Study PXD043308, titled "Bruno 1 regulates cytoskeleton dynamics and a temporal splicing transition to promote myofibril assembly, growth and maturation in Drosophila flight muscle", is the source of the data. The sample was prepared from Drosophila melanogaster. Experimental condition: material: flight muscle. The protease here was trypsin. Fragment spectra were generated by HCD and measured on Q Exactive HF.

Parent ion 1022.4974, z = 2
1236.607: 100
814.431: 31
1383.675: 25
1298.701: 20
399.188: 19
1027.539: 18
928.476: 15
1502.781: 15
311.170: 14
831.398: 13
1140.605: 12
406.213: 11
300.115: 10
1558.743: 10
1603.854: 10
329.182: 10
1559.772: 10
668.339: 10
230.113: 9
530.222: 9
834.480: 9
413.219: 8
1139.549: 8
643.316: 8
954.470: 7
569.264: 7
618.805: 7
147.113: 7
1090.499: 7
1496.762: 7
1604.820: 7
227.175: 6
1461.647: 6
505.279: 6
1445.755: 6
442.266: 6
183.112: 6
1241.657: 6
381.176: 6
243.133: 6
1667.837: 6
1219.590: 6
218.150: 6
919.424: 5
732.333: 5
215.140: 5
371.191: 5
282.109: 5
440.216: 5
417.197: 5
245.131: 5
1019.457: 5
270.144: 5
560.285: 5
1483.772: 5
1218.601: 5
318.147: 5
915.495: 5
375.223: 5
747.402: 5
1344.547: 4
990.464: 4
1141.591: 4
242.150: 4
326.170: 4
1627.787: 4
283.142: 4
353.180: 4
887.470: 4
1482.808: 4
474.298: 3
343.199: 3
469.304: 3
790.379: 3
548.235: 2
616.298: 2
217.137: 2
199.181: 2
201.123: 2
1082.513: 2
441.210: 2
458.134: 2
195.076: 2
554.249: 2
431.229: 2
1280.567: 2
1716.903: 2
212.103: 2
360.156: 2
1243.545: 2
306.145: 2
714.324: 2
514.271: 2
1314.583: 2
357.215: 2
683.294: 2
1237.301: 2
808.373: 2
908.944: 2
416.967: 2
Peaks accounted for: {"147.113": "y1 +K", "218.150": "y2 +A", "406.213": "y4 +GM", "505.279": "y5 +V", "668.339": "y6 +Y", "954.470": "y9 +GTQ", "1082.513": "y10 +Q", "1139.549": "y11 +G", "1236.607": "y12 +P", "618.805": "y12^2+", "1383.675": "y13 +F", "1496.762": "y14 +L", "1627.787": "y15 +M", "417.197": "b4", "548.235": "b5 +M", "201.123": "y2-NH3", "1218.601": "y12-H2O", "1219.590": "y12-NH3", "300.115": "b3-H2O", "399.188": "b4-H2O", "530.222": "b5-H2O", "643.316": "b6-H2O", "790.379": "b7-H2O", "283.142": "internal PGQ", "318.147": "internal SVM", "431.229": "internal SVML", "441.210": "internal PGQGT", "569.264": "internal PGQGTQ"}
Match: ETSVMLFPGQGTQYVGMAK
Certainty: 0.99
Modified residues: none | Theoretical neutral mass: 2042.9805 Da | Error: -0.1 ppm | Explained intensity: 40% | Taxon: Drosophila melanogaster
Probably co-isolated: VTQLTGFGTIVNPNEVEVK (2+, m/z 1023.05): b3 329.182, y3 375.223, b4 442.266, b7 747.402, y7 814.431, y8 928.476, y9 1027.539, y12 1298.701, y13 1445.755, y14 1502.781, y16 1716.903